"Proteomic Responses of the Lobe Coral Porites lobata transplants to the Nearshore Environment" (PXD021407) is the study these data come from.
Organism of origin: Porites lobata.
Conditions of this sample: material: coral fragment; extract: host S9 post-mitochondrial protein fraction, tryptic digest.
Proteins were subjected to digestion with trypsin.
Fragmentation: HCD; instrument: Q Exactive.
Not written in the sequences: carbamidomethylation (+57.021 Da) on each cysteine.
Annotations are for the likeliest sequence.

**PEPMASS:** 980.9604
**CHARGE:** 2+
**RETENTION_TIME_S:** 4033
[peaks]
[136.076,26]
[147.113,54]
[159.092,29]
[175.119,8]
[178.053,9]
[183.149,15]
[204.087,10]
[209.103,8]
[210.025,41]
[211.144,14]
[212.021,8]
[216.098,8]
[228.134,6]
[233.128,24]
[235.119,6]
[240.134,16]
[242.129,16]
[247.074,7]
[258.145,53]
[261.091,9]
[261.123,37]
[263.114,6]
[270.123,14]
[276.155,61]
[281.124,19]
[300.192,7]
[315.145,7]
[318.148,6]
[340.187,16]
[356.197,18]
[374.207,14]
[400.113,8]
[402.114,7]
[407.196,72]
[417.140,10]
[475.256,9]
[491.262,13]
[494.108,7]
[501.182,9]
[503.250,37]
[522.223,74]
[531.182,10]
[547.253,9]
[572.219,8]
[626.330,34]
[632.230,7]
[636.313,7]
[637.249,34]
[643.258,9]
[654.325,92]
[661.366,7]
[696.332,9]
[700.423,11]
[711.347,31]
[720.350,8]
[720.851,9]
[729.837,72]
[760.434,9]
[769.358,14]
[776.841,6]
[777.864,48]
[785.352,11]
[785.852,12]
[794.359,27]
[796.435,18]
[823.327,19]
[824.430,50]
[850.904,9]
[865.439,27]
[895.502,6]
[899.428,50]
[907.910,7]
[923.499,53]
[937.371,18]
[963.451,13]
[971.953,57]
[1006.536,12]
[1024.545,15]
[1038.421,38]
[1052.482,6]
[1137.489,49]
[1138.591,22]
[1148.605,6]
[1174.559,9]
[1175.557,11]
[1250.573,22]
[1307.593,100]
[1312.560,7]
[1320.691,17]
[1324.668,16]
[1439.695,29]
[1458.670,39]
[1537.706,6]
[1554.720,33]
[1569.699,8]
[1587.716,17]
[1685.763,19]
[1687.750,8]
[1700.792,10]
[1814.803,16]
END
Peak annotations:
y1 +K 147.113
y2 +E 276.155
y3 +M 407.196
y4 +D 522.223
y12 1458.670
y12²⁺ 729.837
y13 +E 1587.716
y13²⁺ 794.359
y14 +I 1700.792
y14²⁺ 850.904
y15²⁺ +P 899.428
b2 +YP 261.123
b3 +I 374.207
b4 +E 503.250
b12 1439.695
b12²⁺ 720.350
b13 +D 1554.720
b13²⁺ 777.864
b14 +M 1685.763
b15 +E 1814.803
b15²⁺ 907.910
y2-H2O 258.145
y13-H2O 1569.699
y13-H2O²⁺ 785.352
y13-NH3²⁺ 785.852
b3-H2O 356.197
b12-H2O²⁺ 711.347
b13-NH3 1537.706
b13-NH3²⁺ 769.358
a2 233.128
a4 475.256
precursor-H2O²⁺ 971.953
int PI-CO 183.149
int PI 211.144
int TN 216.098
int DM 247.074
int ME 261.091
int PIE 340.187
imm. Y 136.076
imm. W 159.092
b12²⁺ M+1 720.851
Rank 1: YPIEHGIVTNWEDMEK
Confidence: 55%
Other contenders: YPIEHGIVTNWDEMEK 20%
Observed mass: 1959.906 Da